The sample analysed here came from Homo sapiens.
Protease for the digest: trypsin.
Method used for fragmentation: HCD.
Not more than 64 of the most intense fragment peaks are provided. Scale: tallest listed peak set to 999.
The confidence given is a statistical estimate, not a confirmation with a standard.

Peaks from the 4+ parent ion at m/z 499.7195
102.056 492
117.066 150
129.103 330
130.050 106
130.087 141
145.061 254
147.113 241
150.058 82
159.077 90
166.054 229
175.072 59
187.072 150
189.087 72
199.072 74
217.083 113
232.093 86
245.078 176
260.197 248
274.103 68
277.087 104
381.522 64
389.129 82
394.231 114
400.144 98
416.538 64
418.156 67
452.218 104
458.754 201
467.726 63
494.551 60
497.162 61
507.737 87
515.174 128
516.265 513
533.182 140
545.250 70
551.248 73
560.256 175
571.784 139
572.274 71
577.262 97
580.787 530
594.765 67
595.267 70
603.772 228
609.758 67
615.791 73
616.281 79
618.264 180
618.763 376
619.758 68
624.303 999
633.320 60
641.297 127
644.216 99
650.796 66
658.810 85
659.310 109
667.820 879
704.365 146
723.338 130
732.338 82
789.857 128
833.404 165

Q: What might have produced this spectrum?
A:
1. SGSGEDESSEDEARAARDK	very high

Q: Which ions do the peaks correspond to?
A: 102.06 -> immonium E, 117.07 -> a2, 129.10 -> y1-H2O, 130.09 -> y1-NH3, 145.06 -> b2, 147.11 -> y1, 159.08 -> int. GE-CO, 175.07 -> int. SS, 187.07 -> int. GE, 189.09 -> int. ES-CO, 199.07 -> int. ES-H2O, 217.08 -> int. ES, 232.09 -> b3, 245.08 -> int. ED, 274.10 -> int. SGE, 389.13 -> int. SGED, 394.23 -> y7^2, 400.14 -> b5-H2O, 416.54 -> y11^3, 418.16 -> b5, 458.75 -> y8^2, 515.17 -> b6-H2O, 516.27 -> y9^2, 533.18 -> b6, 571.78 -> y10-H2O^2, 572.27 -> y10-NH3^2, 580.79 -> y10^2, 615.79 -> y11-NH3^2, 624.30 -> y11^2, 644.22 -> b7-H2O, 658.81 -> y12-H2O^2, 659.31 -> y12-NH3^2, 667.82 -> y12^2, 723.34 -> y13-H2O^2, 732.34 -> y13^2, 789.86 -> y14^2

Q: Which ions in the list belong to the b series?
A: b2, b3, b5 and b6.

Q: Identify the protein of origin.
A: RNA polymerase II-associated factor 1 homolog (PAF1, Q8N7H5), residues 432 to 450.

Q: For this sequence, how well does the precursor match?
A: Error +3.8 ppm vs. calculated m/z 499.7176.